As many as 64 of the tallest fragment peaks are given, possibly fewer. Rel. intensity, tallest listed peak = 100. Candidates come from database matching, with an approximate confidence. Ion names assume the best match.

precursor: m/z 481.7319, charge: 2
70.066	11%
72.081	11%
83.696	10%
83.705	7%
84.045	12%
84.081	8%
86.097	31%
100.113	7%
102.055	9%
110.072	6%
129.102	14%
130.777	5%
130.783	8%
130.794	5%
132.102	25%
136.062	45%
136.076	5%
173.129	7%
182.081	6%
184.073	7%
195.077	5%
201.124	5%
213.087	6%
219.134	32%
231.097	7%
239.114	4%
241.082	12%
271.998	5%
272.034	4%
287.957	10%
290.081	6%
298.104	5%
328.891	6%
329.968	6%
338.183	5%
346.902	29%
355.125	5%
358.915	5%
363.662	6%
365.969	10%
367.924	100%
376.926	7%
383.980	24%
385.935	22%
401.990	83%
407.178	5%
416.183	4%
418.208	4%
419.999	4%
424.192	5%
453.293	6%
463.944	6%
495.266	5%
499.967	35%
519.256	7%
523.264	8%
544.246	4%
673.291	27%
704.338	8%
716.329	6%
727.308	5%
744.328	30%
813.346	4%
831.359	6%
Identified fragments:
84.045	immonium E-H2O
86.097	immonium L/I
102.055	immonium E
132.102	y(1)
201.124	y(2)-H2O
219.134	y(2)
363.662	b(8)-H2O++
407.178	b(9)-H2O++
416.183	b(9)++
544.246	b(6)
673.291	b(7)
716.329	a(8)
727.308	b(8)-NH3
744.328	b(8)
813.346	b(9)-H2O
831.359	b(9)
Hits: {"DGGRASEASL": "75%", "QRDGSEASL": "5%"}
More than one sequence is compatible with the scan.
Observed mass: 961.449 Da

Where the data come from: The sample was prepared from Homo sapiens. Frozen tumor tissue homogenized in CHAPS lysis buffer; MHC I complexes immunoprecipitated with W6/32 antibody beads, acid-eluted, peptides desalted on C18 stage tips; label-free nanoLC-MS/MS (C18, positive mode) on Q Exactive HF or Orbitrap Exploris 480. Conditions of this sample: material: lung tumor tissue; clinical group: non-small cell lung carcinoma; extract: MHC class I immunoprecipitation (W6/32), eluted peptides. Digestion enzyme: none used.